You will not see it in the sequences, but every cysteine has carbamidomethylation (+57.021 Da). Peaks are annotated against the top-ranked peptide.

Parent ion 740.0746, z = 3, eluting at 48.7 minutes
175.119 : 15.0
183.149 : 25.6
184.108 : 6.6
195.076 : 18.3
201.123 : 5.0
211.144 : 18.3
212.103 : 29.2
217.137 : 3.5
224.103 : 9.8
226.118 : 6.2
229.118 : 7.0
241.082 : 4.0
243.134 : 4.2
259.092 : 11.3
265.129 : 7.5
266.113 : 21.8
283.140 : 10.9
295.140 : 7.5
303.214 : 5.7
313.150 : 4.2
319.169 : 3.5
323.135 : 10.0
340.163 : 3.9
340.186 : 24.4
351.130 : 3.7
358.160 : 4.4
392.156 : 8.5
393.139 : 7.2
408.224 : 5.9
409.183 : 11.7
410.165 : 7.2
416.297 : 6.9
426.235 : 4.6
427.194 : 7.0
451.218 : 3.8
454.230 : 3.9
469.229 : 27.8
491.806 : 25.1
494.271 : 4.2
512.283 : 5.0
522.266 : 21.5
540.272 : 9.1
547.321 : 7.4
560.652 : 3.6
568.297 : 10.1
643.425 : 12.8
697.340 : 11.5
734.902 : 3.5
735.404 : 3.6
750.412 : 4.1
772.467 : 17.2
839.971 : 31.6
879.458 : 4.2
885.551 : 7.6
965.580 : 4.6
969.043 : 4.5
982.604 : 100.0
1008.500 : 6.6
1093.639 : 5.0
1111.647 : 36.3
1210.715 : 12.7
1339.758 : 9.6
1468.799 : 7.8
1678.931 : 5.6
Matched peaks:
175.119 → y1
303.214 → y2
416.297 → y3
643.425 → y5
772.467 → y6
885.551 → y7
982.604 → y8
491.806 → y8 2+
1111.647 → y9
1210.715 → y10
1339.758 → y11
1468.799 → y12
734.902 → y12 2+
1678.931 → y14
839.971 → y14 2+
212.103 → b2
283.140 → b3
340.163 → b4
427.194 → b5
540.272 → b6
750.412 → b8
879.458 → b9
1008.500 → b10
965.580 → y8-NH3
1093.639 → y9-H2O
547.321 → y9-H2O 2+
195.076 → b2-NH3
265.129 → b3-H2O
266.113 → b3-NH3
323.135 → b4-NH3
409.183 → b5-H2O
410.165 → b5-NH3
522.266 → b6-H2O
184.108 → a2
512.283 → a6
183.149 → IP-CO internal
201.123 → SI internal
211.144 → IP internal
226.118 → PAG internal
229.118 → EV internal
241.082 → EE-H2O internal
243.134 → LE internal
259.092 → EE internal
313.150 → PAGS internal
340.186 → PLE internal
358.160 → EEV internal
426.235 → PAGSI internal
454.230 → PIEN internal
469.229 → PLEE internal
568.297 → PLEEV internal
697.340 → PLEEVE internal
735.404 → y12 2+ isotope
Top hit: NPAGSIPLEEVEPIENILKR
Reliability: high
Alternatives: none found
PTMs: none
Chemical formula: C98H164N26O32
Precursor error: +0.7 ppm
Explained intensity: 91%
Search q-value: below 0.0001
Protein: Glutamate synthase [NADPH] large chain (gltB, B6EKZ4)
Protein positions: 864-883
Protein's organism: Aliivibrio salmonicida
Neutral mass: 2217.202 Da
Residues whose order the peaks leave open: N1-P2, P7-L8, N16-I17

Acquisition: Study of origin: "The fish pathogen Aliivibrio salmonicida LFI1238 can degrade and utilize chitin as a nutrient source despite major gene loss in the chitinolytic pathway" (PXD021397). Origin (species): Aliivibrio salmonicida LFI1238. Recorded for this sample: strain: LFI1238; medium: minimal medium with 1% beta-chitin as sole carbon source; time: mid-exponential phase. Proteolytic enzyme: trypsin. Instrument: Q Exactive, HCD.